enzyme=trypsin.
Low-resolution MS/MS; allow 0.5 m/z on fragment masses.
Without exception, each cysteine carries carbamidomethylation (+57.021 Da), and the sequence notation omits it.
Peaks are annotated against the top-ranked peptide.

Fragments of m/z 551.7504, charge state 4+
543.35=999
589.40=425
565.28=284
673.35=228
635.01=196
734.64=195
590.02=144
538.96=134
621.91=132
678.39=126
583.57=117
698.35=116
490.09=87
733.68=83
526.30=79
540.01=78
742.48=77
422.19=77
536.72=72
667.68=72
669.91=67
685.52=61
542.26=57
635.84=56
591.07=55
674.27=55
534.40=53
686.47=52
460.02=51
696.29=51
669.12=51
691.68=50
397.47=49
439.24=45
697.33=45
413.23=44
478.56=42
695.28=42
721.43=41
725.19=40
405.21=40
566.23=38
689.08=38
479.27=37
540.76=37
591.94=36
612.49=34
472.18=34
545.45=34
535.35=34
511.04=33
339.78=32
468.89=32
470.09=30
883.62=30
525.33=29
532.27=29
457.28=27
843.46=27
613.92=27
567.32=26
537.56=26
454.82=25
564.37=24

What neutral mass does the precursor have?
Applying (m/z − 1.00728) × 4 yields 2202.972 Da.

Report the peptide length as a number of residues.
Number of residues: 18.

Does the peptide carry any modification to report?
Modifications to report: none.

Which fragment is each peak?
439.24 -> b3, 565.28 -> a5, 589.40 -> y15³⁺, 635.01 -> y10²⁺, 673.35 -> y17³⁺, 678.39 -> y5, 721.43 -> b6

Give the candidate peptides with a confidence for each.
WDHPGQNTSCLDDFDRIK
Confidence in the match: 0.99

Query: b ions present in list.
b3 and b6.